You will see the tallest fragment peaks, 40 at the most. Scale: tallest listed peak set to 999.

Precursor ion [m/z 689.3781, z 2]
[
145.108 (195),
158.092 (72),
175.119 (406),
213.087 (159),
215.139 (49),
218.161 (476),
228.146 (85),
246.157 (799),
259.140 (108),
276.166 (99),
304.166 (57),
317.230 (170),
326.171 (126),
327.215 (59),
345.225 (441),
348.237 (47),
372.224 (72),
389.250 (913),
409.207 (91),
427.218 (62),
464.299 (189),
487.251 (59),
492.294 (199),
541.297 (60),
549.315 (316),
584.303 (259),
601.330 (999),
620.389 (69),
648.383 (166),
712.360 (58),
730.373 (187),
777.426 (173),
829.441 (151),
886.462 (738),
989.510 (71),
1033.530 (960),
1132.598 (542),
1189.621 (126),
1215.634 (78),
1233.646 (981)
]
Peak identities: 145.108 [intact tag] | 158.092 [y1-NH3] | 175.119 [y1] | 213.087 [PD internal] | 215.139 [LT internal] | 218.161 [a1] | 246.157 [b1] | 259.140 [y2-NH3] | 276.166 [y2] | 304.166 [VFG internal] | 317.230 [a2] | 326.171 [VEP internal] | 327.215 [b2-H2O] | 345.225 [b2] | 372.224 [y3-NH3] | 389.250 [y3] | 427.218 [PDLT internal] | 464.299 [a3] | 487.251 [y4-NH3] | 492.294 [b3] | 549.315 [b4] | 584.303 [y5-NH3] | 601.330 [y5] | 620.389 [a5] | 648.383 [b5] | 712.360 [y6-H2O] | 730.373 [y6] | 777.426 [b6] | 829.441 [y7] | 886.462 [y8] | 989.510 [b8] | 1033.530 [y9] | 1132.598 [y10]
Shortlist:
1) [+144.1021]-TVFGVEPDLTR	very high
Chemical formula: C59[13C]3H100N15[15N]O19 | Monoisotopic mass: 1376.7422 Da | Error: -0.4 ppm | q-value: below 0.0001 | Protein match: Cytosolic non-specific dipeptidase (Cndp2, Q9D1A2) | Position in protein: 403-413 | Organism: Mus musculus | Residues the ladder does not order: P7-D8

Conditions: Sample source (organism): Mus musculus. The sample: material: sperm; itraq mix: Cmtm4 knockout and wild type. Digestion of the proteins employed trypsin. Spectrometer: Q Exactive.